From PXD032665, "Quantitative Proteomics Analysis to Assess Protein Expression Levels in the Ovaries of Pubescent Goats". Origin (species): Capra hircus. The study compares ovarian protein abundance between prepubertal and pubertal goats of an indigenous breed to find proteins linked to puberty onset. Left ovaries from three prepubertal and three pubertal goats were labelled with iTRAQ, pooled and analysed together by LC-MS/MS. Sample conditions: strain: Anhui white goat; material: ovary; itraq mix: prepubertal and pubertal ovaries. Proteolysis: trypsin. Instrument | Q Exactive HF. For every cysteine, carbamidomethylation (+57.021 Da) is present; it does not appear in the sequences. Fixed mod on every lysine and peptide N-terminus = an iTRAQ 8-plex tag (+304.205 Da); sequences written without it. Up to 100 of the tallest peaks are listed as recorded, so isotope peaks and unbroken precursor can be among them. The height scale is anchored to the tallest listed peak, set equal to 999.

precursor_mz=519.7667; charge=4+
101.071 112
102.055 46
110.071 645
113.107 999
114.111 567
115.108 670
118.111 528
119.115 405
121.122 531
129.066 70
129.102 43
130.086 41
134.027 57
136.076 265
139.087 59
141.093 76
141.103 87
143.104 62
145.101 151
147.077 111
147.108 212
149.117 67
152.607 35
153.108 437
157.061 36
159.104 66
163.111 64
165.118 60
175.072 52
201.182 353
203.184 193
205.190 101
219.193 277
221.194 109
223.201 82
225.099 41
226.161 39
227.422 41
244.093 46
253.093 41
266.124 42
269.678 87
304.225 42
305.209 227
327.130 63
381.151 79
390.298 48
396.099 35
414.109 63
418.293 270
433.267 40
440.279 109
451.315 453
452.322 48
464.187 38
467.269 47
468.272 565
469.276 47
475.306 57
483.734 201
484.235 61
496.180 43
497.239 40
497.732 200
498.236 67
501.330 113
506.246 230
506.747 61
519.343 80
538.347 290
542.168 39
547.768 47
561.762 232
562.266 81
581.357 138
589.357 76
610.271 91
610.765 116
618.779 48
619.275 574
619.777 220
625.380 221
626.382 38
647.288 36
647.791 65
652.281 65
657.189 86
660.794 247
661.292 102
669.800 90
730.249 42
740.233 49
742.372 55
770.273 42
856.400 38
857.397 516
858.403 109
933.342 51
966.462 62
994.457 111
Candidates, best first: no reliable match